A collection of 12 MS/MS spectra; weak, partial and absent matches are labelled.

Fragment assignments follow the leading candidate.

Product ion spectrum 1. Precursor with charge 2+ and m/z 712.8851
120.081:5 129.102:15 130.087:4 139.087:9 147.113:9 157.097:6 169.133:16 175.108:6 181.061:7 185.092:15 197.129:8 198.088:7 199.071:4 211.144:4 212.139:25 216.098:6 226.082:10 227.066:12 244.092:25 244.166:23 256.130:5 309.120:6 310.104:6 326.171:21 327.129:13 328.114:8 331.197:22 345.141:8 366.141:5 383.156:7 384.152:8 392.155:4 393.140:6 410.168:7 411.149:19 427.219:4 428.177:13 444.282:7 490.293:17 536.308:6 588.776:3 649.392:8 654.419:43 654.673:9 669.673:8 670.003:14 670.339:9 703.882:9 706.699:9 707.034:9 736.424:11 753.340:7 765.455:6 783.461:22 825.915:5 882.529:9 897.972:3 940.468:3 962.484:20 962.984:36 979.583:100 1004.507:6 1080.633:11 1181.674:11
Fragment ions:
979.583,y9
654.419,y6
244.092,b2
244.166,y2
783.461,y7
331.197,y3
326.171,internal PVE
490.293,y9++
169.133,internal PV-CO
129.102,y1-H2O
185.092,internal SP
327.129,b3-H2O
428.177,b4-H2O
227.066,b2-NH3
1181.674,y11
1080.633,y10
226.082,b2-H2O
882.529,y8
703.882,parent-H2O++
147.113,y1
345.141,b3
649.392,internal PVEPII
197.129,internal PV
328.114,b3-NH3
444.282,y4
753.340,b7-H2O
536.308,internal PVEPI
157.097,internal SP-CO
216.098,a2
765.455,y7-H2O
211.144,internal PI
130.087,y1-NH3
427.219,internal TPVE
Best candidate: QDTTPVEPIISPK (prob. 0.99)
Precursor error: -0.1 ppm; Bonds covered: 10 of 12; Taxon: Trichoplusia ni

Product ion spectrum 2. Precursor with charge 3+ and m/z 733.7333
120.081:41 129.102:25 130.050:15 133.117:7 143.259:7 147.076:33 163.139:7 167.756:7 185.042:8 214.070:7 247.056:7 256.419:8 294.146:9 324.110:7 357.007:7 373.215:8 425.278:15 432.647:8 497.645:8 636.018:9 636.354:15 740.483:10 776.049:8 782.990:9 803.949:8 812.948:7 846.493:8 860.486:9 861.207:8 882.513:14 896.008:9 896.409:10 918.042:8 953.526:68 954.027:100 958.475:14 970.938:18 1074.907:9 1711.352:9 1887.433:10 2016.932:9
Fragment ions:
954.027,b16++ 13C
953.526,b16++
120.081,imm F
147.076,y1
130.050,y1-NH3
740.483,b6
860.486,b14++
294.146,y2
896.008,b15++
803.949,b13++
Best candidate: LLRIPFHATWRQSLADFQ (prob. 0.90)
Precursor error: +1.4 ppm; Bonds covered: 6 of 17; Taxon: Trichoplusia ni

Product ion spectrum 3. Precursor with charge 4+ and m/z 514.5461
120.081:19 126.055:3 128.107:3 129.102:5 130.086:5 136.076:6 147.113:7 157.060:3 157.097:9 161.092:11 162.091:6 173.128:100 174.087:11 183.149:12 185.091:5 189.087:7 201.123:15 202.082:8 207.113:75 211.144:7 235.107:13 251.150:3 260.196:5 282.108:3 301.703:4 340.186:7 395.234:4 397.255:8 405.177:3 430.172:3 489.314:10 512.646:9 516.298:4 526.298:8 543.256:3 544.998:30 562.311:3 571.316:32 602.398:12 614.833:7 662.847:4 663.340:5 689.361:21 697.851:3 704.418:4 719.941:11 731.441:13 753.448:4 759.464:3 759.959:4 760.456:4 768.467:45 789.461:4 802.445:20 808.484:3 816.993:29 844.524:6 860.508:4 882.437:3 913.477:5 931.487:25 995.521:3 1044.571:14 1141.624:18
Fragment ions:
173.128,internal IS-CO
207.113,a2
768.467,y13++
544.998,y14+++
816.993,y14++
120.081,imm F
201.123,internal IS
731.441,y6
235.107,b2
602.398,y5
161.092,internal TS-CO
719.941,y12++
489.314,y4
157.097,internal SP-CO
512.646,y13+++
147.113,y1
189.087,internal TS
844.524,y7
130.086,y1-NH3
185.091,internal SP
129.102,y1-H2O
760.456,y13-NH3++ 13C
860.508,y15++
759.959,y13-NH3++
301.703,y5++
808.484,y14-NH3++
405.177,b4-H2O
759.464,y13-H2O++
Best candidate: SFTSPPPREVLLEISRVK (prob. 0.99)
Precursor error: +1.4 ppm; Bonds covered: 10 of 17; Taxon: Trichoplusia ni

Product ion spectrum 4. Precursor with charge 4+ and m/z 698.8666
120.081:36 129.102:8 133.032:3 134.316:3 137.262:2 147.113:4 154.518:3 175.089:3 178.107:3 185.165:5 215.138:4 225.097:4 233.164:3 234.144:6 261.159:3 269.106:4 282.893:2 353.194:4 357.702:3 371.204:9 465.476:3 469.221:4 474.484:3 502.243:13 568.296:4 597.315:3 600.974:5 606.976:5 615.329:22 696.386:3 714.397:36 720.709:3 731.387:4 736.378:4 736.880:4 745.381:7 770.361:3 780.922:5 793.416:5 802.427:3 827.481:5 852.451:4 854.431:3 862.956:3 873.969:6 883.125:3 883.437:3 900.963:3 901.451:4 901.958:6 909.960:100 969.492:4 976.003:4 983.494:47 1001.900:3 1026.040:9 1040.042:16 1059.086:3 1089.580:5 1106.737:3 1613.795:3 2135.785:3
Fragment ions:
909.960,b14++
983.494,b15++
120.081,imm F
714.397,y6
615.329,y5
1040.042,b16++
502.243,y4
371.204,y3
129.102,y1-H2O
745.381,b11++
234.144,y2
901.958,b14-NH3++ 13C
827.481,y7
1089.580,y9
606.976,b14+++
793.416,b12-NH3++
147.113,y1
852.451,b13++
269.106,internal MH
901.451,b14-NH3++
215.138,internal TL
736.880,b11-H2O++ 13C
225.097,internal HS
736.378,b11-H2O++
469.221,internal LMHS
353.194,y3-H2O
696.386,y6-H2O
261.159,internal FI
233.164,internal FI-CO
597.315,y5-H2O
900.963,b14-H2O++
357.702,y6++
Best candidate: EEYYQRRIHTLITDFIVLMHSK (prob. 0.90)
Precursor error: -3.8 ppm; Bonds covered: 10 of 21; Taxon: Trichoplusia ni

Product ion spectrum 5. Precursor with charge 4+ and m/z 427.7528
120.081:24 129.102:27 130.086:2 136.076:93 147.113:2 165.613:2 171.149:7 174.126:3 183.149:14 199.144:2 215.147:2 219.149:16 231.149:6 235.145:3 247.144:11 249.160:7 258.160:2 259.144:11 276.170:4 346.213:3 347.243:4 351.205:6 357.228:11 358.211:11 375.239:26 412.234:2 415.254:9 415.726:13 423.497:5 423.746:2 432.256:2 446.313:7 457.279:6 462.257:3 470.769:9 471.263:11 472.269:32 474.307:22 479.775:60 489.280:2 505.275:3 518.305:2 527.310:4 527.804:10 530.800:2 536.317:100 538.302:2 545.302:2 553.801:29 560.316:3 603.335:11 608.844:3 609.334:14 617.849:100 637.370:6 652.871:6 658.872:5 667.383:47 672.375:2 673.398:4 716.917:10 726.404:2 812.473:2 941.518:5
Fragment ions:
617.849,y9++
536.317,y8++
136.076,imm Y
479.775,y7++
667.383,y10++
129.102,y1-H2O
375.239,b3
120.081,imm F
474.307,b4
219.149,internal FV-CO
609.334,y9-NH3++
471.263,y7-NH3++
247.144,internal FV
358.211,b3-NH3
357.228,b3-H2O
259.144,b2-NH3
527.804,y8-NH3++
415.254,y6++
470.769,y7-H2O++
171.149,internal VV-CO
446.313,a4
457.279,b4-NH3
637.370,b5
423.497,parent-NH3++++
941.518,y7-NH3
658.872,y10-NH3++
673.398,y5
276.170,b2
347.243,a3
560.316,y4
608.844,y9-H2O++
346.213,internal FVV
423.746,parent-NH3++++ 13C
147.113,y1
199.144,internal VV
258.160,b2-H2O
130.086,y1-NH3
812.473,y6-NH3
518.305,b8++
412.234,y9+++
432.256,y3
Best candidate: KFVVYIERIQREK (prob. 0.99)
Precursor error: -0.6 ppm; Bonds covered: 10 of 12; Taxon: Trichoplusia ni

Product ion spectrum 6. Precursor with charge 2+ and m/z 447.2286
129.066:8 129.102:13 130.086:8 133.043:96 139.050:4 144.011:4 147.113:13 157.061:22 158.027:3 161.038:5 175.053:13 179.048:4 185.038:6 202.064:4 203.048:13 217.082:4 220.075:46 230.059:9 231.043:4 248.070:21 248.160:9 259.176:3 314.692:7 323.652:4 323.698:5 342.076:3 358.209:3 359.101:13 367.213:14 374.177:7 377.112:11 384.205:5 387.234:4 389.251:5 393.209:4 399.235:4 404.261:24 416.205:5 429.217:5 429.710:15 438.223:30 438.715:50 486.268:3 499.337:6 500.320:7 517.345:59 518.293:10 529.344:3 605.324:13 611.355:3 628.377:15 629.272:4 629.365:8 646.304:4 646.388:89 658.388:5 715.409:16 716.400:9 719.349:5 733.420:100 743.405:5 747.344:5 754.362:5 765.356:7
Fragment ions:
733.420,y6
133.043,a1
646.388,y5
517.345,y4
438.715,parent-NH3++
220.075,a2
438.223,parent-H2O++
404.261,y3
248.070,b2
715.409,y6-H2O
628.377,y5-H2O
367.213,y6++
129.102,y1-H2O
359.101,b3-H2O
147.113,y1
377.112,b3
248.160,y2
230.059,b2-H2O
716.400,y6-NH3
629.365,y5-NH3
130.086,y1-NH3
500.320,y4-NH3
374.177,b6++
314.692,y5-H2O++
499.337,y4-H2O
719.349,a6
323.698,y5++
747.344,b6
629.272,b5-NH3
399.235,internal ELR
646.304,b5
323.652,b5++
387.234,y3-NH3
217.082,internal SE
259.176,y4++
358.209,y6-H2O++
486.268,internal SELR
Best candidate: C[Carbamidomethyl]SELRTK (prob. 0.99)
Precursor error: -1.1 ppm; Bonds covered: 6 of 6; Taxon: Trichoplusia ni

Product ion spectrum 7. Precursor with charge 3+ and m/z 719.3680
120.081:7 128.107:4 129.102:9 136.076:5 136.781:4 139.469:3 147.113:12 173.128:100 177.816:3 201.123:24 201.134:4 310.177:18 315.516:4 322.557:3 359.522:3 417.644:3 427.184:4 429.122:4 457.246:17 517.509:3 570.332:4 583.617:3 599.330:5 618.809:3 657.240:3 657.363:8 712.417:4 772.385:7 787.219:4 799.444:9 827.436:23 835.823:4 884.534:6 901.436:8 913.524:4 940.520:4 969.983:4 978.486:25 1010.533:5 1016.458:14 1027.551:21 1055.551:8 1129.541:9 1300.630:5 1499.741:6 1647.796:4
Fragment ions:
173.128,a2
978.486,y16++
201.123,b2
1027.551,b9
310.177,y2
457.246,y3
1016.458,y8
147.113,y1
129.102,y1-H2O
1129.541,y9
799.444,b7
901.436,y7
657.363,y5
120.081,imm F
772.385,y6
1499.741,b13
1010.533,b9-NH3
136.076,imm Y
570.332,y4
969.983,y16-NH3++
Best candidate: SISQRLNLDLDEDSIFYK (prob. 0.99)
Precursor error: +1.1 ppm; Bonds covered: 11 of 17; Taxon: Trichoplusia ni

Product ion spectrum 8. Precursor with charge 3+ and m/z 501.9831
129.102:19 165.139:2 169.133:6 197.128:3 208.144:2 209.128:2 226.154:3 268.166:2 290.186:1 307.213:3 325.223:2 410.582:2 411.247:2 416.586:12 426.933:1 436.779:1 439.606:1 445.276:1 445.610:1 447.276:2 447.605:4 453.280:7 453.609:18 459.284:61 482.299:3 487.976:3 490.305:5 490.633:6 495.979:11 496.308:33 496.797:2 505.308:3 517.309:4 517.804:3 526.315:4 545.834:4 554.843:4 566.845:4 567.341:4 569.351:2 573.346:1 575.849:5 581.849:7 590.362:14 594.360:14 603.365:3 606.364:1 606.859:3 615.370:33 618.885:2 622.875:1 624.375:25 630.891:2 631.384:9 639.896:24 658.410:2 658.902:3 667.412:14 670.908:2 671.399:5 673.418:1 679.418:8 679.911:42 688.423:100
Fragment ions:
688.423,y12++
459.284,y12+++
679.911,y12-NH3++
496.308,parent-NH3+++
639.896,y11++
129.102,y1-H2O
590.362,y10++
495.979,parent-H2O+++
631.384,y11-NH3++
679.418,b12++
581.849,y10-NH3++
169.133,internal PV-CO
545.834,y9-H2O++
554.843,y9++
505.308,y8++
307.213,b3-H2O
226.154,b2
197.128,internal PV
496.797,y8-NH3++
670.908,b12-NH3++
268.166,internal PVA
209.128,b2-NH3
325.223,b3
630.891,y11-H2O++
208.144,b2-H2O
426.933,y11+++
436.779,y7++
Best candidate: KPVAVHSRARVRK (prob. 0.99)
Precursor error: +0.3 ppm; Bonds covered: 7 of 12; Taxon: Trichoplusia ni

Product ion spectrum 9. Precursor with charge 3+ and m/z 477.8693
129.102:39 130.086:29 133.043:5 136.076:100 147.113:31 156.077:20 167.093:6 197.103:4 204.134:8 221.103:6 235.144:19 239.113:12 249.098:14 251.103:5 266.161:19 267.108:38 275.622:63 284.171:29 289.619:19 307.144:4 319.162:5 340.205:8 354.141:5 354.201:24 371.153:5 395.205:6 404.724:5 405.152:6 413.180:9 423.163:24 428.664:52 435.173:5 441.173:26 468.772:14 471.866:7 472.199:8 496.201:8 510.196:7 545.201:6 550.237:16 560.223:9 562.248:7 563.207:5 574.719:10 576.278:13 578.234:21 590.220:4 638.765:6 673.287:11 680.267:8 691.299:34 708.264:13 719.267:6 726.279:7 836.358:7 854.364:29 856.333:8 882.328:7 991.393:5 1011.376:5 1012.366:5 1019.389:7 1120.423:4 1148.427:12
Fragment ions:
136.076,imm Y
428.664,b7++
129.102,y1-H2O
267.108,b2
691.299,y5
147.113,y1
130.086,y1-NH3
854.364,y6
284.171,y2
441.173,b4
423.163,b4-H2O
578.234,b5
289.619,b5++
266.161,y2-H2O
550.237,a5
249.098,b2-H2O
576.278,y4
239.113,a2
1148.427,b9
673.287,y5-H2O
574.719,b9++
560.223,b5-H2O
413.180,a4
472.199,parent-H2O+++ 13C
510.196,b8++
836.358,y6-H2O
1019.389,b8
471.866,parent-H2O+++
395.205,y3-H2O
638.765,y10-H2O++
545.201,internal DYEH
354.141,b3
991.393,a8
371.153,b6++
Best candidate: HESSHYDYEHK (prob. 0.99)
Precursor error: +0.7 ppm; Bonds covered: 9 of 10; Taxon: Trichoplusia ni

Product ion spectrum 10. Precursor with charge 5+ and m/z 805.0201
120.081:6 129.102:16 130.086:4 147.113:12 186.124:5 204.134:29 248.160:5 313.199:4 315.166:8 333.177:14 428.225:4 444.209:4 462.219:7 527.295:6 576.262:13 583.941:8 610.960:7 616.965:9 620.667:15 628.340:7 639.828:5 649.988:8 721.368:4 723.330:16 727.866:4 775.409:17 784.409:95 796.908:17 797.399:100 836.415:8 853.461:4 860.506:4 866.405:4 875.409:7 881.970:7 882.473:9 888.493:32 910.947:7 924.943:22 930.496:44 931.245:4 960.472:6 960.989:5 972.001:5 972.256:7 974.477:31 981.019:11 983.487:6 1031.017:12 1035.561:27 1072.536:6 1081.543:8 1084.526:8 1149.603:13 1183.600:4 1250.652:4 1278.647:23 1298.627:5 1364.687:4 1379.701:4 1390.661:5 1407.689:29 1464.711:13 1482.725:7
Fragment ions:
930.496,y17++
974.477,b16++
924.943,b15++
775.409,y13++
129.102,y1-H2O
620.667,y17+++
147.113,y1
1031.017,b17++
981.019,y18++
882.473,y16++ 13C
616.965,b15+++
1081.543,b18++
649.988,b16+++
315.166,internal TNV
583.941,b14+++
881.970,y16++
875.409,b14++
120.081,imm F
1072.536,b18-H2O++
248.160,y2
130.086,y1-NH3
853.461,y15++
721.368,b18+++
866.405,b14-H2O++
Best candidate: HYLDRC[Carbamidomethyl]FDRTGQLSVVITPGVGVFEVDRELTNVTK (prob. 0.90)
Precursor error: +2.8 ppm; Bonds covered: 10 of 34; Taxon: Trichoplusia ni

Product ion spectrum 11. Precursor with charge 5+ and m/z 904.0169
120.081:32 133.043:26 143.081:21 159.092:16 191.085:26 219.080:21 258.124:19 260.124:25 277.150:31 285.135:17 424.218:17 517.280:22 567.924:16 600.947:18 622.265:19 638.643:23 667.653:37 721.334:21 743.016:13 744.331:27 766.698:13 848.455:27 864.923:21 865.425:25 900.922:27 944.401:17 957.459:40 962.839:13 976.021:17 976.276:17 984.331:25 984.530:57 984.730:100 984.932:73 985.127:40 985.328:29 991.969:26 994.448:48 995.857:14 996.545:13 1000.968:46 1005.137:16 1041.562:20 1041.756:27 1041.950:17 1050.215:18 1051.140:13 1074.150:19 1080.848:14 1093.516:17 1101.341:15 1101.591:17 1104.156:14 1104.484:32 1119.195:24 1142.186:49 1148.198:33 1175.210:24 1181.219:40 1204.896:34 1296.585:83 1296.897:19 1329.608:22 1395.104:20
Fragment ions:
994.448,y7
1104.484,b29+++ 13C
120.081,imm F
133.043,imm C(cam)
865.425,b15++ 13C
864.923,b15++
721.334,y5
622.265,y4
258.124,b2
944.401,y14-H2O++
1093.516,y8
159.092,imm W
1104.156,b29+++
Best candidate: WALPARMAQAGFYHQPSPSGDDRAMC[Carbamidomethyl]FTC[Carbamidomethyl]LVC[Carbamidomethyl]LVC[Carbamidomethyl]WEK (prob. 0.60)

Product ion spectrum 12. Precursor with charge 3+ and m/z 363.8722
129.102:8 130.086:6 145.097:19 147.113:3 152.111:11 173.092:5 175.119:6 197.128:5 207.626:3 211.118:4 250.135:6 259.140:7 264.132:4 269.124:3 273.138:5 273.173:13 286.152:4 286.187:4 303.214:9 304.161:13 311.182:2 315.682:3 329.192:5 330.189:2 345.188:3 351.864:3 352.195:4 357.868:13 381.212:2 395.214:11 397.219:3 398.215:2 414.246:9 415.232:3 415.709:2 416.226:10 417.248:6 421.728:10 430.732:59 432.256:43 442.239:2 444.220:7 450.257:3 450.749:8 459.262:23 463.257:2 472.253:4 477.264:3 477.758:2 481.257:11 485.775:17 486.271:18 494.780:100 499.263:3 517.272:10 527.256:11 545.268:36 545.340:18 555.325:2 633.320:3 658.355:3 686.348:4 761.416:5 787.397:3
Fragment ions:
494.780,y8++
432.256,y3
545.268,b5
459.262,y7++
145.097,a2
486.271,y8-NH3++
545.340,y4
485.775,y8-H2O++
357.868,parent-H2O+++
273.173,y4++
152.111,y2++
527.256,b5-H2O
517.272,a5
416.226,b4
303.214,y2
414.246,y3-H2O
450.749,y7-NH3++
129.102,y1-H2O
444.220,internal ARSE
130.086,y1-NH3
761.416,y6
329.192,b3
173.092,b2
273.138,b5++
286.152,internal ER
264.132,b5-H2O++
286.187,y2-NH3
472.253,b8++
207.626,y3-H2O++
787.397,b7
147.113,y1
450.257,y7-H2O++
415.232,y3-NH3
658.355,b6
330.189,y8+++
398.215,b4-H2O
311.182,b3-H2O
381.212,y6++
Best candidate: TARSEIERK (prob. 0.99)
Precursor error: +0.9 ppm; Bonds covered: 8 of 8; Taxon: Trichoplusia ni

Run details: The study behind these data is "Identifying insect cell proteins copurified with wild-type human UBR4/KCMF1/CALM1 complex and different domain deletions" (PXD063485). Organism(s): Trichoplusia ni. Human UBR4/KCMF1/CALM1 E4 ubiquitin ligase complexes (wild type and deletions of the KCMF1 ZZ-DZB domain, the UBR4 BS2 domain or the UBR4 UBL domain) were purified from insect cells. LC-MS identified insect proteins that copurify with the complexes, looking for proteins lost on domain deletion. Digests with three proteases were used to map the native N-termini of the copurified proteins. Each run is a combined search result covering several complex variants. The sample: strain: High Five cells; material: purified recombinant human UBR4/KCMF1/CALM1 complex with copurified insect proteins; extract: HisTrap affinity and size-exclusion purification. Proteolysis: trypsin. Data were collected with HCD fragmentation on Orbitrap Exploris 480.